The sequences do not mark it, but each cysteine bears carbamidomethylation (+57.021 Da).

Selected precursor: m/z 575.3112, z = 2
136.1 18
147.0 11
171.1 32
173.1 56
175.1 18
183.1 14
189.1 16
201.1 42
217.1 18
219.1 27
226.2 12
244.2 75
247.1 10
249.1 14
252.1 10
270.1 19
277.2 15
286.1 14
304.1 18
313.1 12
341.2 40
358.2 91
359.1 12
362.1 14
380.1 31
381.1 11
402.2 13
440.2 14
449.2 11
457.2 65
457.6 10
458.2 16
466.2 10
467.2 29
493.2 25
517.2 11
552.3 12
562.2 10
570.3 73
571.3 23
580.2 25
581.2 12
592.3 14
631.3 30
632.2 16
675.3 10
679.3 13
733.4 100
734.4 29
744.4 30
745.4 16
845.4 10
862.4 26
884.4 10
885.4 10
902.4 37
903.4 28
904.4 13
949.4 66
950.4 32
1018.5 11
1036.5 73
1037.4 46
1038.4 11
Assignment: ISSEYIVNPK
Reliability: secure
Molecular formula: C52H84N12O17 | Calculated monoisotopic mass: 1148.6077 Da | Precursor error: +0.1 ppm | Explained intensity: 60% | Bond coverage: 9 of 9 | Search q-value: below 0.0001 | Organism: Trichodesmium erythraeum | Measured neutral mass: 1148.608 Da | Order not fixed by the main ion series: none
Identified fragments:
m/z 733.4: y6
m/z 358.2: y3
m/z 244.2: y2
m/z 570.3: y5
m/z 1036.5: y9
m/z 949.4: y8
m/z 457.2: y4
m/z 173.1: a2
m/z 1037.4: y9 13C
m/z 201.1: b2
m/z 950.4: y8 13C
m/z 734.4: y6 13C
m/z 862.4: y7
m/z 580.2: b5
m/z 571.3: y5 13C
m/z 270.1: b3-H2O
m/z 136.1: imm Y
m/z 440.2: y4-NH3
m/z 183.1: b2-H2O
m/z 581.2: b5 13C
m/z 226.2: y2-H2O
m/z 552.3: a5 or y5-H2O
m/z 359.1: y3 13C
m/z 1018.5: y9-H2O
m/z 147.0: y1
m/z 562.2: b5-H2O
m/z 845.4: y7-NH3
m/z 675.3: b6-H2O

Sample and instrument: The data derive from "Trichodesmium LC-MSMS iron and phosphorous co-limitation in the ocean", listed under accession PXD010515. Sample from Trichodesmium erythraeum IMS101. Sample conditions: strain: IMS101. Cleavage enzyme: trypsin. Tandem mass spectra were obtained on Orbitrap Fusion. MS2 resolution: low (0.5 m/z tolerance).